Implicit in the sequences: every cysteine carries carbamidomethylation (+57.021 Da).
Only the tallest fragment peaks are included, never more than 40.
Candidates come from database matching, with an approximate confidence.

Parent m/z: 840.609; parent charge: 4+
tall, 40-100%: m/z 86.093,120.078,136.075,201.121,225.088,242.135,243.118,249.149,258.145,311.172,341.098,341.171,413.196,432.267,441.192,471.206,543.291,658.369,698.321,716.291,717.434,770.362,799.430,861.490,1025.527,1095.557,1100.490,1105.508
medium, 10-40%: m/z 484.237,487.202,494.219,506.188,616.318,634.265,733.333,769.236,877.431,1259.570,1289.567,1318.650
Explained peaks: 658.37 = y5 | 1100.49 = y9-NH3 | 120.08 = F immonium | 770.36 = y6-NH3 | 543.29 = y4-H2O | 716.29 = b7-NH3 | 136.08 = Y immonium | 432.27 = y3 | 1289.57 = y11 | 487.20 = b5-H2O
Call: NADGFIDLEEYIGDMYSHDGNTDEPEWVK (60%)
Neutral mass: 3358.407 Da

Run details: The sample material stems from Homo sapiens. The protease used was trypsin. MS used: TripleTOF 5600.